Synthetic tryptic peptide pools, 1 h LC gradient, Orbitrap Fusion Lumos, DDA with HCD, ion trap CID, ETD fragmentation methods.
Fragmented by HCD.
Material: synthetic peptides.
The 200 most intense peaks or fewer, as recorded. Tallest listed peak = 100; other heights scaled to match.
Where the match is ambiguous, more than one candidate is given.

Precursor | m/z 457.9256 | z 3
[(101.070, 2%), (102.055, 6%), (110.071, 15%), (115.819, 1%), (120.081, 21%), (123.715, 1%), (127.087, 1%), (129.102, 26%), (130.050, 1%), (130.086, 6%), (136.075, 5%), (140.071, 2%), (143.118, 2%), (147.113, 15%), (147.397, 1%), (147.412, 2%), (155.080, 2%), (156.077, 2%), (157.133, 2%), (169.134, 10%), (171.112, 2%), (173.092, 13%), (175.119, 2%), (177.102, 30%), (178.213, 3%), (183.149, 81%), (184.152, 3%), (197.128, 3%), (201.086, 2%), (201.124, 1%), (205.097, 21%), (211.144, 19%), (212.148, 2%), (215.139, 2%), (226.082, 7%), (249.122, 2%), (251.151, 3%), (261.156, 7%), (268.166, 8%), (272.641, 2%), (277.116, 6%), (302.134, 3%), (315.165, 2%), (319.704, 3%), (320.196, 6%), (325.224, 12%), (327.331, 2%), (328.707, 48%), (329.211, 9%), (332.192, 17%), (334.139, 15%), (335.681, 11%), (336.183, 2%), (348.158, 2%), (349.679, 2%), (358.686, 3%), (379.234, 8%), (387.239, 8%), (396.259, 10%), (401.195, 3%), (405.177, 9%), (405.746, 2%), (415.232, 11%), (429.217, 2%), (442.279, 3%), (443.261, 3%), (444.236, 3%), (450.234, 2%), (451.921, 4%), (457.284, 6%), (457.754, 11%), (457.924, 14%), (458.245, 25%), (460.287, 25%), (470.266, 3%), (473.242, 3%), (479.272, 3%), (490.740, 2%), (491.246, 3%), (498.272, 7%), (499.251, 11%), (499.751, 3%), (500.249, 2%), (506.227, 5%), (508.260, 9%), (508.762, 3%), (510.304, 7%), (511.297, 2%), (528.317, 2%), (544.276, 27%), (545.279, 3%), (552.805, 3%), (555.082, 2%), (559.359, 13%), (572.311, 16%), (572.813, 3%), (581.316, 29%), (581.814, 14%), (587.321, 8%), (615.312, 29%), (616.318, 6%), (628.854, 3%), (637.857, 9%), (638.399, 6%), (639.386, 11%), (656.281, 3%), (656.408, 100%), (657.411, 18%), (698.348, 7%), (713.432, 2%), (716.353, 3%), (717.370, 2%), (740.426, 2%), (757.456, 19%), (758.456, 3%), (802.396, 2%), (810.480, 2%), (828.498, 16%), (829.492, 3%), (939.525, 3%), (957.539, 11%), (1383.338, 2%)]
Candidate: PIGFEATPVKANK
Estimated confidence: near certain
Mods: none; Monoisotopic mass: 1370.7558 Da; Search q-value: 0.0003; Precursor neutral mass: 1370.755 Da; Order not shown by the fragments: none
Annotation: immonium E at 102.055; immonium F at 120.081; y1-H2O at 129.102; y1-NH3 at 130.086; IG-CO internal at 143.118; y1 at 147.113; AT-H2O internal at 155.080; PV-CO internal at 169.134; IG internal at 171.112; AT internal at 173.092; GF-CO internal at 177.102; a2 at 183.149; a2 M+1 at 184.152; PV internal at 197.128; EA internal at 201.086; GF internal at 205.097; b2 at 211.144; b2 M+1 at 212.148; FE-CO internal at 249.122; y2 at 261.156; b3 at 268.166; FE internal at 277.116; EAT internal at 302.134; y3-NH3 at 315.165; y6-NH3^2+ at 320.196; PVK internal at 325.224; y6^2+ at 328.707; y6^2+ M+1 at 329.211; y3 at 332.192; GFE internal at 334.139; FEA internal at 348.158; y7^2+ at 379.234; a4 at 387.239; PVKA internal at 396.259; GFEA internal at 405.177; y8-H2O^2+ at 405.746; b4 at 415.232; y4-H2O at 442.279; y4-NH3 at 443.261; precursor-H2O^3+ at 451.921; precursor^3+ at 457.924; y4 at 460.287; y9-H2O^2+ at 470.266; y9^2+ at 479.272; PVKAN internal at 510.304; b5 at 544.276; b5 M+1 at 545.279; y10^2+ at 552.805; y5 at 559.359; y11-H2O^2+ at 572.311; y11-H2O^2+ M+1 at 572.813; y11^2+ at 581.316; y11^2+ M+1 at 581.814; a6 at 587.321; b6 at 615.312; b6 M+1 at 616.318; y12-H2O^2+ at 628.854; y12^2+ at 637.857; y6-NH3 at 639.386; y6 at 656.408; y6 M+1 at 657.411; b7-H2O at 698.348; y7-NH3 at 740.426; y7 at 757.456; y7 M+1 at 758.456; y8-H2O at 810.480; y8 at 828.498; y8 M+1 at 829.492; y9-H2O at 939.525; y9 at 957.539